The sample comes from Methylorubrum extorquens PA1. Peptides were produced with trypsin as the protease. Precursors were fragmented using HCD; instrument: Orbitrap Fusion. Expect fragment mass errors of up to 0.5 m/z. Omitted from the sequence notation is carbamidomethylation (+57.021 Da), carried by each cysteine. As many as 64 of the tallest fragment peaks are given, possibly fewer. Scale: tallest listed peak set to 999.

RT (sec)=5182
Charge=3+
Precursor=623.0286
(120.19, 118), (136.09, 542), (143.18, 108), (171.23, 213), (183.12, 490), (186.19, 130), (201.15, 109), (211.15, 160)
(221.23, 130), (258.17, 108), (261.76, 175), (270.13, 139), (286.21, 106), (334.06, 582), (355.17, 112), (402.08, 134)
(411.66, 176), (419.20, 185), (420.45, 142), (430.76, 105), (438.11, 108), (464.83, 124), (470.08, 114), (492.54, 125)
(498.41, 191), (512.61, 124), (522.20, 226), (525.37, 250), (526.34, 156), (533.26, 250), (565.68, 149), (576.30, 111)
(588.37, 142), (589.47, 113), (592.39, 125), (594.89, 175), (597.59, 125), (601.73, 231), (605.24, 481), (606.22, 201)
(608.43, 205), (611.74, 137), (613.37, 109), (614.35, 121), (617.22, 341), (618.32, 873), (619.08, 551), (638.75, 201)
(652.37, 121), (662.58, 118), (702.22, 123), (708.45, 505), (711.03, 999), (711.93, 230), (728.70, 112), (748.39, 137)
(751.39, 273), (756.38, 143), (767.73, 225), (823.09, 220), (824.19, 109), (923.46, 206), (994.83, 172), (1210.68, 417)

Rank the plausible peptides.
IGYLPITDATALLVAHAK (near certain, 99%)

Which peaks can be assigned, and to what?
immonium Y at 136.09; a2+ at 143.18; b2+ at 171.23; y2-NH3+ at 201.15; b3+ at 334.06; y3+ at 355.17; y5+ at 525.37; precursor-H2O+++ at 617.22; y13++ at 662.58; y14++ at 711.03; y7+ at 751.39; y15++ at 767.73; y9+ at 923.46; y12+ at 1210.68

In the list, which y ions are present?
y3, y5, y7, y9, y12, y13, y14 and y15.